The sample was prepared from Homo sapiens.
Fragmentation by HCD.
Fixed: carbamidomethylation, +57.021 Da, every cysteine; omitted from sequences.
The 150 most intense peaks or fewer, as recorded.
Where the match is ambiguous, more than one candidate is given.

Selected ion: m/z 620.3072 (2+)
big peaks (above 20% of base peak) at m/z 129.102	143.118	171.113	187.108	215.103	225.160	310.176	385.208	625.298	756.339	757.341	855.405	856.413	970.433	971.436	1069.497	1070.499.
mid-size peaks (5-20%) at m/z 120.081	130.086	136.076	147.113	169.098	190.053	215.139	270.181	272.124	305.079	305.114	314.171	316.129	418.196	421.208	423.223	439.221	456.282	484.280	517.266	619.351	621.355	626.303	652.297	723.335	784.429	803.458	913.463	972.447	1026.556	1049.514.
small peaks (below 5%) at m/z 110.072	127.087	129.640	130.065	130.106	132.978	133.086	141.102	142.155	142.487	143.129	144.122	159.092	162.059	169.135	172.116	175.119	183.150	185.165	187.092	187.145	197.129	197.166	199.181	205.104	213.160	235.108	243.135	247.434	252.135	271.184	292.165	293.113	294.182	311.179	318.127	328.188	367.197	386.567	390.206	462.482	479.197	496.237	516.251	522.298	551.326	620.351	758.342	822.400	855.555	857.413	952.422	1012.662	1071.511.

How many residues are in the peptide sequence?
Length: 10 residues.

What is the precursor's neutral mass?
1238.600 Da, from (m/z − 1.00728) × 2.

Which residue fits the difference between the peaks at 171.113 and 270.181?
Gap of 99.068 observed, consistent with residue mass 99.068 for valine (V).

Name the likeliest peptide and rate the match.
#1 GLVDVMWEYK	high

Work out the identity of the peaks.
129.102 [y1-H2O], 130.086 [y1-NH3], 136.076 [imm(Y)], 143.118 [a2], 144.122 [a2 M+1], 147.113 [y1], 159.092 [imm(W)], 171.113 [b2], 172.116 [b2 M+1], 185.165 [internal LV-CO], 187.108 [internal VD-CO], 213.160 [internal LV], 215.103 [internal VD], 270.181 [b3], 271.184 [b3 M+1], 292.165 [y2-H2O], 293.113 [internal EY], 310.176 [y2], 311.179 [y2 M+1], 314.171 [internal VDV], 316.129 [internal WE], 318.127 [internal MW], 328.188 [internal LVD], 367.197 [b4-H2O], 385.208 [b4], 421.208 [y3-H2O], 439.221 [y3], 456.282 [a5], 484.280 [b5], 625.298 [y4], 626.303 [y4 M+1], 756.339 [y5], 757.341 [y5 M+1], 758.342 [y5 M+2], 855.405 [y6], 856.413 [y6 M+1], 857.413 [y6 M+2], 952.422 [y7-H2O], 970.433 [y7], 971.436 [y7 M+1], 972.447 [y7 M+2], 1069.497 [y8], 1070.499 [y8 M+1], 1071.511 [y8 M+2]